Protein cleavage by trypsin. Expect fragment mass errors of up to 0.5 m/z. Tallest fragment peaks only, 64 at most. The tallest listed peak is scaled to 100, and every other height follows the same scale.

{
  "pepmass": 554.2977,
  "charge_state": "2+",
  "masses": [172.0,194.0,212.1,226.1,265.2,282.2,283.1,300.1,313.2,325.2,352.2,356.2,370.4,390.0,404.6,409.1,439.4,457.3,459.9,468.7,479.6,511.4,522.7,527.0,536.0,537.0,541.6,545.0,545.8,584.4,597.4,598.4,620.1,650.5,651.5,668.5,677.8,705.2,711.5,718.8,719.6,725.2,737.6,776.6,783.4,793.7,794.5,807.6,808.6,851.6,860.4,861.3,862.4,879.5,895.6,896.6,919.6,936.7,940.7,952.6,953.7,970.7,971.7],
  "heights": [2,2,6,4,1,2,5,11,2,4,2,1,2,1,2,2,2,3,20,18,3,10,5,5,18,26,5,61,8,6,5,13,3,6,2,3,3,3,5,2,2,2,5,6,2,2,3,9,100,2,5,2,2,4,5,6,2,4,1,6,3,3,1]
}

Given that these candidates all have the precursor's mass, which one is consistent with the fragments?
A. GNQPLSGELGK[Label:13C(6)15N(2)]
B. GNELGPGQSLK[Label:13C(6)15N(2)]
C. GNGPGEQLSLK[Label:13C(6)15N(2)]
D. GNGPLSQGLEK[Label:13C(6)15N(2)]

Choose A, GNQPLSGELGK[Label:13C(6)15N(2)].

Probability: 0.99
Marked peaks: 172.0 (b2), 212.1 (y2), 282.2 (b3-18), 283.1 (b3-17), 300.1 (b3), 325.2 (y3), 459.9 (y9-18(2+)), 468.7 (y9(2+)), 511.4 (y5), 545.0 (parent-18(2+)), 597.4 (b6), 598.4 (y6), 711.5 (y7), 783.4 (b8), 808.6 (y8), 879.5 (b9-17), 896.6 (b9)